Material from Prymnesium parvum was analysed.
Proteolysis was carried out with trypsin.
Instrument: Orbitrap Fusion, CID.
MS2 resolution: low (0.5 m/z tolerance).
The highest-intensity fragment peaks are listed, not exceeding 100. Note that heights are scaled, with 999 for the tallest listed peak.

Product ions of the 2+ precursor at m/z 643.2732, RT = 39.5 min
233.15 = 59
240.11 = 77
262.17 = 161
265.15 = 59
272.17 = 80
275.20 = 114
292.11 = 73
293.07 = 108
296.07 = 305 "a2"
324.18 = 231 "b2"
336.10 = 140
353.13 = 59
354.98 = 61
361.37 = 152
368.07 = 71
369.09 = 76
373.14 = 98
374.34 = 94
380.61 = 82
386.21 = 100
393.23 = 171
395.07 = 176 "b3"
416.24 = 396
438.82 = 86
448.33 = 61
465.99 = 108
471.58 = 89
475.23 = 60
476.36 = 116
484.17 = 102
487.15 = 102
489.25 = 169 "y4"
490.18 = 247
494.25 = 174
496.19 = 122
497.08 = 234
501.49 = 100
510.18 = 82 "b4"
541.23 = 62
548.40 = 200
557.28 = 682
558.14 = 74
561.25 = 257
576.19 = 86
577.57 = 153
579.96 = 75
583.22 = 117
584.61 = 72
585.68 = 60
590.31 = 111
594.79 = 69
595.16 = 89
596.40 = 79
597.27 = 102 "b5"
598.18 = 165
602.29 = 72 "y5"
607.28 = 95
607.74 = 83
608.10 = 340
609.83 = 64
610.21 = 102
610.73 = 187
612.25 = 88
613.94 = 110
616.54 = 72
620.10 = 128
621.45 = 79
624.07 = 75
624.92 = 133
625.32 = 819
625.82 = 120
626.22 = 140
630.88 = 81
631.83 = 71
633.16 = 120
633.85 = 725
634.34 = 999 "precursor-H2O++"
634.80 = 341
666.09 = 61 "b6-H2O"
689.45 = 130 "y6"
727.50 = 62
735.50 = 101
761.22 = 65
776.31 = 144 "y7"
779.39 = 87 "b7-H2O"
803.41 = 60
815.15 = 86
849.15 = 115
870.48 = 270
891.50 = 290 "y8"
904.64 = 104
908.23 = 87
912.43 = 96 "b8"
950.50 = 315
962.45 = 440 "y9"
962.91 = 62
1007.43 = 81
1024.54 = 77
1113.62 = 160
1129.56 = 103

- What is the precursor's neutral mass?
  1284.532 Da, the result of (m/z minus 1.00728) times 2.

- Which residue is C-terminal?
  Arginine, i.e. R.

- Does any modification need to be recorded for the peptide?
  Yes, it carries carbamidomethylation on C1.

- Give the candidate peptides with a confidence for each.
  C(cam)YADSSLDAQR (confidence 0.99)

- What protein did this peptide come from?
  Nucleotide-diphospho-sugar transferase domain-containing protein (AB1Y20_020193, A0AB34JSU5), residues 44 to 54.

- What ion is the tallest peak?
  m/z 634.34 is precursor-H2O++: the whole peptide after loss of water.

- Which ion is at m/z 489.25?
  The signal at m/z 489.25 is annotated y4: the last 4 residues (DAQR), charge 1+.